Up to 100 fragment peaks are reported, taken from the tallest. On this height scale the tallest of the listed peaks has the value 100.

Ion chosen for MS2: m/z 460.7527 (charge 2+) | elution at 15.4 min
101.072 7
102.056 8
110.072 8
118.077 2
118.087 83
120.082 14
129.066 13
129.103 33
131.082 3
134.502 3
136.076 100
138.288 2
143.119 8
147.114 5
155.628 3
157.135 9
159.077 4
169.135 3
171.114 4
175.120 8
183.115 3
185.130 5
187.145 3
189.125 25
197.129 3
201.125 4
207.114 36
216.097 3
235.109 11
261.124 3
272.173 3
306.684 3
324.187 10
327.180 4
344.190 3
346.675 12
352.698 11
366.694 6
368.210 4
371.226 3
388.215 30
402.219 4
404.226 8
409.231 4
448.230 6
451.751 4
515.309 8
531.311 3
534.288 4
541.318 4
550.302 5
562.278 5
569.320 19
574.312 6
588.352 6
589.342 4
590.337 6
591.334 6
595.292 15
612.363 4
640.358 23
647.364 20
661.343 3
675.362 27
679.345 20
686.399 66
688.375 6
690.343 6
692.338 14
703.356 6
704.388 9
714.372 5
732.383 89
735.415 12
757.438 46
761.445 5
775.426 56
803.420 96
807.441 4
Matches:
1. YAGRGGLGAV, secure, 99%
Formula: C40H65N13O12; Precursor mass error: +3.6 ppm; Intensity explained: 63%; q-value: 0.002; Observed mass: 919.491 Da; Termini: one end was not made by the enzyme; Residues the ladder does not order: G3-R4
Ion assignments:
- 101.072: internal-AG-CO
- 118.087: y1
- 129.066: internal-AG
- 136.076: immonium Y
- 171.114: y2-H2O
- 189.125: y2
- 207.114: a2
- 235.109: b2
- 366.694: b8 2+
- 402.219: b9 2+
- 448.230: b4
- 451.751: precursor-H2O 2+
- 562.278: b6
- 647.364: a7
- 675.362: b7
- 686.399: y8
- 704.388: a8
- 714.372: b8-H2O
- 732.383: b8
- 757.438: y9
- 775.426: a9
- 803.420: b9

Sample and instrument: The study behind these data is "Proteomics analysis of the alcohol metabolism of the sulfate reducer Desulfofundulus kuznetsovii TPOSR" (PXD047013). The sample under study is from Desulfofundulus sp. TPOSR. Sample details: strain: TPOSR (DSM 110707); genome: GCF_011393055.1; material: cells; time: mid-exponential phase. Proteolytic enzyme: trypsin. Fragmentation: HCD; instrument: Orbitrap Exploris 480.